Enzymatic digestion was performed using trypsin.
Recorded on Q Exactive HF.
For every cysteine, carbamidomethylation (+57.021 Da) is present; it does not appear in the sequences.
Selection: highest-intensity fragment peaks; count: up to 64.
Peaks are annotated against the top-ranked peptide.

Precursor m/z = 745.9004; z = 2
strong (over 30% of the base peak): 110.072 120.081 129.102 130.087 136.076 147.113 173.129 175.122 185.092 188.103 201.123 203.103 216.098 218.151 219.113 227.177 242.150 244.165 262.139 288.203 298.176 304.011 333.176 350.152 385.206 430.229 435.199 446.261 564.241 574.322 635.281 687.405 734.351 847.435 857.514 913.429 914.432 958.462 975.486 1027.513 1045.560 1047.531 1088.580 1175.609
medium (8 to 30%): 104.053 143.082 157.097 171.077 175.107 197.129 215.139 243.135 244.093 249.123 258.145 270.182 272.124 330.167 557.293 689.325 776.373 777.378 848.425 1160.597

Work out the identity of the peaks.
147.113: y1, 435.199: y3, 564.241: y4, 635.281: y5, 734.351: y6, 847.435: y7, 975.486: y8, 1088.580: y9, 1175.609: y10, 203.103: b2, 129.102: y1-H2O, 130.087: y1-NH3, 258.145: y2-NH3, 958.462: y8-NH3, 185.092: b2-H2O, 298.176: b3-H2O, 385.206: b4-H2O, 175.107: a2

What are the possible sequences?
TTLSLQIVAECQK, 0.99
Probable co-eluting peptide: NTNDGMGIIQIADK (2+), giving 216.098: b2, 262.139: y2, 333.176: y3, 446.261: y4, 574.322: y5, 687.405: y6, 857.514: y8, 1160.597: y11